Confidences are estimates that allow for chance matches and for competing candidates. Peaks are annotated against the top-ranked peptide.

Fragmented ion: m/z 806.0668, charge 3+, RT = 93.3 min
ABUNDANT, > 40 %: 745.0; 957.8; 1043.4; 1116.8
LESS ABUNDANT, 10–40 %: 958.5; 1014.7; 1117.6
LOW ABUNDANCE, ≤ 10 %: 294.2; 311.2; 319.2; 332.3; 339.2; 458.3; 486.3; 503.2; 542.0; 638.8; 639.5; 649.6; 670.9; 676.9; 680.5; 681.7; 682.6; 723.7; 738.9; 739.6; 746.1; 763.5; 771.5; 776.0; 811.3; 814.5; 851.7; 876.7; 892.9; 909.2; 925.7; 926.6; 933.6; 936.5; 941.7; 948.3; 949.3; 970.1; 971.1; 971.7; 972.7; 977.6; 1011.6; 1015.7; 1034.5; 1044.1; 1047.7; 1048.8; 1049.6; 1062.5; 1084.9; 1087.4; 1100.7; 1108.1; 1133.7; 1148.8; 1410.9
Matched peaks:
294.2 → y2 +FK
971.7 → y8
851.7 → y14 2+
909.2 → y15 2+ +D
957.8 → y16 2+ +P
638.8 → y16 3+
1014.7 → y17 2+ +N
676.9 → y17 3+
1043.4 → y18 2+ +G
1116.8 → y19 2+ +F
745.0 → y19 3+
503.2 → b5
972.7 → y8 13C
Top hit: ALFGNPDILIM[Oxidation]DEPTNHLDFK
ID confidence: very strong, 99%
Modified residues: oxidation on M11; Calculated mass: 2415.1780 Da; Mass error: +0.2 ppm; Matched intensity: 64%; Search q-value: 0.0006; Source protein: ABC transporter ATP binding protein (mhp171, Q601N1); Location: 169-189; Precursor neutral mass: 2415.179 Da

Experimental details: Species in the dataset: Mesomycoplasma hyopneumoniae 232 and Mycoplasma feriruminatoris. Protein digestion was performed with trypsin. MS instrument: LTQ Orbitrap Velos | fragmentation: CID. Fragments were measured at unit resolution, so match them within 0.5 m/z.